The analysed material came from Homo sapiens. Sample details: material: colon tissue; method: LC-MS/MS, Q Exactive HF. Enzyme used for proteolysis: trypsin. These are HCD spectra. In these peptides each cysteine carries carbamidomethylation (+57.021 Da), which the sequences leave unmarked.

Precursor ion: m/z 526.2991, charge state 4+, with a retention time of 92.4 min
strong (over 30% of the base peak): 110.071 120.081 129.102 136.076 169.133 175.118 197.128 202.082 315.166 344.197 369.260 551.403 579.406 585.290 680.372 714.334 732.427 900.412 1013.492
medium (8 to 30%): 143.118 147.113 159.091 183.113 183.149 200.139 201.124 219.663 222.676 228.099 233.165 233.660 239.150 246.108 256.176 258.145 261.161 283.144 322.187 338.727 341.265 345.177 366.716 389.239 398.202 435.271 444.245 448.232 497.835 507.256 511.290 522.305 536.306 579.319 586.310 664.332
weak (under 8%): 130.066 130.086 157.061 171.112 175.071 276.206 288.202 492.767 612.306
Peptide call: VRIPLPVSNILWEHCIR 0.99
Formula: C96H156N28O23S
Monoisotopic mass: 2101.1619 Da
Mass error: +2.6 ppm
Explained intensity: 52%
Taxon: Homo sapiens
Order taken from the database: V1-R2, L5-P6, S8-I10
Labelled peaks:
b2-NH3²⁺	120.081
b3	369.260
int PV-CO	169.133
int SN	202.082
y6	900.412
int PV	197.128
y7	1013.492
y4	585.290
y1	175.118
imm(H)	110.071
y5	714.334
int SNI	315.166
b2	256.176
b2-NH3	239.150
y3	448.232
imm(W)	159.091
a3	341.265
b4²⁺	233.660
y10²⁺	664.332
int PVSN	398.202
b6²⁺	338.727
y7²⁺	507.256
int PVSNI	511.290
y2	288.202
y9-NH3²⁺	612.306
Probable second peptide in the scan: SSAVVVDAIPVFLEK, 3+, precursor 525.30. Ions: y1 147.113, b2 175.071, b3 246.108, b4 345.177, y3 389.239, b5 444.245, y4 536.306, y6 732.427